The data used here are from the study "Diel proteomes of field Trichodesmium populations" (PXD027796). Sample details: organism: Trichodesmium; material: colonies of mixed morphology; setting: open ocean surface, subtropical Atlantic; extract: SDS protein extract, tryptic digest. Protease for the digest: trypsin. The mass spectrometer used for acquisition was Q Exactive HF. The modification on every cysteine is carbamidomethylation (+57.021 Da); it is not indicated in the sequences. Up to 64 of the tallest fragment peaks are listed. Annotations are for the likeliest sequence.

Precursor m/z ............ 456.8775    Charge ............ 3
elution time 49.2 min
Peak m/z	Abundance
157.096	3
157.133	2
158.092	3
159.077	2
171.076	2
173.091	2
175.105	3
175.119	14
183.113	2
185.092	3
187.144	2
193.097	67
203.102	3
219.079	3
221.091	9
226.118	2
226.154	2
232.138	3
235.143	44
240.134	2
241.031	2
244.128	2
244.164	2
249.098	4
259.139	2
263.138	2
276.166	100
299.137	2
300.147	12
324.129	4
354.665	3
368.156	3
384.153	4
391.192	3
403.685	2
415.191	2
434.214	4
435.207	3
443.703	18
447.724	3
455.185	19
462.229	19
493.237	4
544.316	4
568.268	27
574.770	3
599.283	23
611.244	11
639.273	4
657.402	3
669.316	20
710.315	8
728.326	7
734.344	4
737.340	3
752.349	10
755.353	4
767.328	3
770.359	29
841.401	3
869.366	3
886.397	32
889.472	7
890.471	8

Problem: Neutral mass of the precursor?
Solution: That works out to 1367.611 Da: (m/z − 1.00728) × 3.

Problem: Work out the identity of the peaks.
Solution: 175.119 -> y1 +R, 276.166 -> y2 +T, 391.192 -> y3 +D, 462.229 -> y4 +A, 599.283 -> y5 +H, 300.147 -> y5²⁺, 728.326 -> y6 +E, 415.191 -> y7²⁺ +T, 886.397 -> y8 +G, 443.703 -> y8²⁺, 493.237 -> y9²⁺ +V, 574.770 -> y10²⁺ +Y, 221.091 -> b2 +GY, 384.153 -> b3 +Y, 158.092 -> y1-NH3, 259.139 -> y2-NH3, 710.315 -> y6-H2O, 869.366 -> y8-NH3, 193.097 -> a2, 157.096 -> VG internal, 159.077 -> GT internal, 235.143 -> YV-CO internal, 263.138 -> YV internal, 324.129 -> HAD internal, 368.156 -> TEH internal

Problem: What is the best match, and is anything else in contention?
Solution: GYYVGTEHADTR
Certainty: firm